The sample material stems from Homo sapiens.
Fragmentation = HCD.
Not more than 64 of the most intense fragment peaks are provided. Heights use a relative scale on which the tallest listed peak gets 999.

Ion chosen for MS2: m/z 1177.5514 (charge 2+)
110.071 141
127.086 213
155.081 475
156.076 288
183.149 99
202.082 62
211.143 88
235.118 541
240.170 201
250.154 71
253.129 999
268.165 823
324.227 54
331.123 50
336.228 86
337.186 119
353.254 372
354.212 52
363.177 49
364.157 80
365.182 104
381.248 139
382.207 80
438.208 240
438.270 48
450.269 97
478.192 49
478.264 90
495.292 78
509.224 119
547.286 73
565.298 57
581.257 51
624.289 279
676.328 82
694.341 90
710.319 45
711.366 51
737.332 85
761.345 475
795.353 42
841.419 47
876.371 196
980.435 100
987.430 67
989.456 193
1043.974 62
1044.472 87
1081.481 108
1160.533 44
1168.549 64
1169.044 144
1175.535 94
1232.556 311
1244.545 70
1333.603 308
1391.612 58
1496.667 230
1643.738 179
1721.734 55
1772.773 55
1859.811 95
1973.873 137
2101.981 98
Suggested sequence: GPLINSEFYTGWLDHWGQPH
Posterior probability: 0.99
Theoretical neutral mass: 2353.0916 Da
Share of listed intensity explained: 85%
Source protein: Beta-galactosidase (GLB1, P16278)
Residues: 262-281
Measured neutral mass: 2353.088 Da
Peak assignments: 156.076 is y1; 253.129 is y2; 438.208 is y4; 624.289 is y5; 761.345 is y6; 876.371 is y7; 989.456 is y8; 1175.535 is y9; 1232.556 is y10; 1333.603 is y11; 1496.667 is y12; 1643.738 is y13; 1772.773 is y14; 1859.811 is y15; 987.430 is y16^2+; 1043.974 is y17^2+; 155.081 is b2; 268.165 is b3; 381.248 is b4; 495.292 is b5; 711.366 is b7; 2101.981 is b18; 235.118 is y2-H2O; 363.177 is y3-H2O; 364.157 is y3-NH3; 250.154 is b3-H2O; 478.264 is b5-NH3; 565.298 is b6-NH3; 694.341 is b7-NH3; 127.086 is a2; 240.170 is a3; 353.254 is a4; 1168.549 is parent-H2O^2+; 1169.044 is parent-NH3^2+; 183.149 is int PL-CO; 202.082 is int NS; 211.143 is int PL; 324.227 is int PLI; 331.123 is int NSE; 438.270 is int PLIN; 478.192 is int NSEF; 509.224 is int HWGQ; 110.071 is imm. H; 1044.472 is y17^2+ iso1